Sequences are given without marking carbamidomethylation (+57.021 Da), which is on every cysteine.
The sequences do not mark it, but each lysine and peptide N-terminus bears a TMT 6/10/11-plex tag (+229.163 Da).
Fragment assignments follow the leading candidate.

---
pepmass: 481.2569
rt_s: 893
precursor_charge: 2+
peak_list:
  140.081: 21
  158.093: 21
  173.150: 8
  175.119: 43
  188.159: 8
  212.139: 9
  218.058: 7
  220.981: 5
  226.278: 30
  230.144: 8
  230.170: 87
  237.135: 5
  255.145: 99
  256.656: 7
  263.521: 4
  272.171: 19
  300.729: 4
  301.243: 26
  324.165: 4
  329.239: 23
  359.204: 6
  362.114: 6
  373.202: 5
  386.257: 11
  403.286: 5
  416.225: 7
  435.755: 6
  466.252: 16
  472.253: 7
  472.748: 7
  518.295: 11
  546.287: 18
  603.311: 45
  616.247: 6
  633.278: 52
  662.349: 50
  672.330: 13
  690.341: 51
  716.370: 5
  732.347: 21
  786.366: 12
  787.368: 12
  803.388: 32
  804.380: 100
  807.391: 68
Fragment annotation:
  175.119 y1 +R
  272.171 y2 +P
  359.204 y3 +S
  416.225 y4 +G
  633.278 y6 +GC
  329.239 b1 +V
  386.257 b2 +G
  546.287 b3 +C
  603.311 b4 +G
  690.341 b5 +S
  158.093 y1-NH3
  255.145 y2-NH3
  616.247 y6-NH3
  672.330 b5-H2O
  301.243 a1
  518.295 a3
  662.349 a5
  472.253 prec-H2O 2+
  472.748 prec-NH3 2+
  218.058 internal GC
  362.114 internal GCGS
  230.170 cleaved tag
Proposed sequence: VGCGSPR, 99%
Formula: C36[13C]4H69N12[15N]O12S; Mass error: -2.2 ppm; Backbone bonds with an ion: 6 of 6; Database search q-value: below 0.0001; Protein: Monofunctional C1-tetrahydrofolate synthase, mitochondrial (MTHFD1L, Q6UB35); Position in protein: 300-306; Order not fixed by the main ion series: none

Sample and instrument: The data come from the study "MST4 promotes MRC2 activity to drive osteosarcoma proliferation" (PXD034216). The biological material was derived from Homo sapiens. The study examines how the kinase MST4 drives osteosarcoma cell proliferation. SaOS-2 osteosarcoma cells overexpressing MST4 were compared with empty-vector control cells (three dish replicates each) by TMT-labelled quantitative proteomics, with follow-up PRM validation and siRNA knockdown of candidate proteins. Sample details: strain: SaOS-2; material: osteosarcoma cells; tmt mix: MST4 overexpression and empty vector control, three replicates each. Cleavage enzyme: trypsin. Instrument: Orbitrap Fusion; fragmentation: HCD.